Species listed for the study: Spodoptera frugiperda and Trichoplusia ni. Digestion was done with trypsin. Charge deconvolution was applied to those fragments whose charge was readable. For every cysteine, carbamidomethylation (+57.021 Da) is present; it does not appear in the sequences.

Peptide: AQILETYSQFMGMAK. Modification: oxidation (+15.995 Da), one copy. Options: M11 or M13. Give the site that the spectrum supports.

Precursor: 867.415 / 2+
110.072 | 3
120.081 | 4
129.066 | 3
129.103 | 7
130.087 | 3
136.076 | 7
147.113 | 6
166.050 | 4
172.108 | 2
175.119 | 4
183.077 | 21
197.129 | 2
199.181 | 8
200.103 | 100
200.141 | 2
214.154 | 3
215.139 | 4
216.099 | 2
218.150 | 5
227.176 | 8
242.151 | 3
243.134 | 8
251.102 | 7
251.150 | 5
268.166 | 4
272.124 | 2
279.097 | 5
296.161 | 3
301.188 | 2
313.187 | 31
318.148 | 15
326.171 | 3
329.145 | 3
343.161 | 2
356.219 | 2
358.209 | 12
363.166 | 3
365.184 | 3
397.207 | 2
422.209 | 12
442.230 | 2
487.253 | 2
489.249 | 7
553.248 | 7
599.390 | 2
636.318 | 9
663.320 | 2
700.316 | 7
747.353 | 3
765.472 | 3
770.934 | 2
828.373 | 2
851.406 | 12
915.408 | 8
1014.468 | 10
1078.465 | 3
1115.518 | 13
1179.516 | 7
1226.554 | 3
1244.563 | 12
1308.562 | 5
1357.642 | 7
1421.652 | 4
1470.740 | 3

The site is M13, that is, AQILETYSQFMGM(ox)AK. y3 at 365.184 and y4 at 422.209: consistent with M13, not with M11.

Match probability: 0.99
Fragment matches:
mz,ion
120.081,imm. F
129.103,y1-18
130.087,y1-17
136.076,imm. Y
147.113,y1
172.108,a2
183.077,b2-17
199.181,int(IL-28)
200.103,b2
200.141,y2-18
214.154,int(QI-28)
215.139,int(LE-28)
216.099,int(SQ)
218.150,y2
227.176,int(IL)
242.151,int(QI)
243.134,int(LE)
251.102,int(YS)
296.161,b3-17
301.188,y3-64
313.187,b3
356.219,int(ILE)
358.209,y4-64
363.166,int(SQF)
365.184,y3
422.209,y4
489.249,y5-64
553.248,y5
636.318,y6-64
700.316,y6
828.373,y7
851.406,y8-64
915.408,y8
1014.468,y9-64
1078.465,y9
1115.518,y10-64
1179.516,y10
1244.563,y11-64
1308.562,y11
1357.642,y12-64
1421.652,y12
1470.740,y13-64